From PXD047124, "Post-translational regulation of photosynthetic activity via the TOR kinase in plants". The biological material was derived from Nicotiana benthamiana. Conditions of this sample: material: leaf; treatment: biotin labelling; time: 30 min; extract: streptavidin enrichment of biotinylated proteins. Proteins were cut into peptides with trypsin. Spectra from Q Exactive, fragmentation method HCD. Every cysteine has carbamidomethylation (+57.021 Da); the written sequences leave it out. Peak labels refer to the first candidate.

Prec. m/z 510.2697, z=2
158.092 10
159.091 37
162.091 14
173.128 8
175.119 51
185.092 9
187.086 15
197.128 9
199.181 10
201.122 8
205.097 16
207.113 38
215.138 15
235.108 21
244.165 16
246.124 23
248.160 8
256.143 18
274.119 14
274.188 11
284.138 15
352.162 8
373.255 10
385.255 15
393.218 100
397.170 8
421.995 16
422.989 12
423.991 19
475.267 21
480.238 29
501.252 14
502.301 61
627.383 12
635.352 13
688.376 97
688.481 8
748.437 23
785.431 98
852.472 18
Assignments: y1 at 175.119; y2 at 274.188; y3 at 373.255; y4 at 502.301; y5 at 688.376; y6 at 785.431; y6 2+ at 393.218; b2 at 235.108; y1-NH3 at 158.092; a2 at 207.113; internal SP at 185.092; internal PW-CO at 256.143; internal PW at 284.138; imm(W) at 159.091
First choice: FSPWEVVR - 99%
Modified residues: none; Monoisotopic mass: 1018.5236 Da; Intensity explained: 61%; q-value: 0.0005; Observed mass: 1018.525 Da